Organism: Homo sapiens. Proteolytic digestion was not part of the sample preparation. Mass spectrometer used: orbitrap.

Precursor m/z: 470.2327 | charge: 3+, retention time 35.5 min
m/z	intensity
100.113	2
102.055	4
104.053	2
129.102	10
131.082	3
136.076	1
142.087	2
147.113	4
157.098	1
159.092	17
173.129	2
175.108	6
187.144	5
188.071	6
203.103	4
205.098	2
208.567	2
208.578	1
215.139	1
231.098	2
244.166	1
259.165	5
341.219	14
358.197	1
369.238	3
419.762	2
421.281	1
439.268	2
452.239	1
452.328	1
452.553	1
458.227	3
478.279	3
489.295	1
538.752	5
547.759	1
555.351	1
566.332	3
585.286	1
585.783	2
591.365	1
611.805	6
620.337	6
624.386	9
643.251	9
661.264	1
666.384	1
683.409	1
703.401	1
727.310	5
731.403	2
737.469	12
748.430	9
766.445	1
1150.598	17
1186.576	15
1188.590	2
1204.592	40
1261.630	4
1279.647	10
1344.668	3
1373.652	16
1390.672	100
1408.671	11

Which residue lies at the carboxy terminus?
The residue is tryptophan (W).

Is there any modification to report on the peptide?
No, there is none to report.

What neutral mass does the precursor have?
By the relation M = (m/z − 1.00728) × 3, M is 1407.676 Da.

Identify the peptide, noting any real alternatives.
EEMRDKMRKW
Confidence: confident, 99%

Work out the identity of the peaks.
b9 1204.592
y8 1150.598
Imm-W 159.092
b9-H2O 1186.576
y9 1279.647
y5 748.430
b5-H2O 643.251
y4 620.337
b8++ 538.752
a1 102.055
y9-H2O 1261.630
y1 205.098
Imm-M 104.053
a2 231.098
y5-NH3 731.403
b5 661.264
y3 489.295

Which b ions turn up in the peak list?
b5, b8 and b9.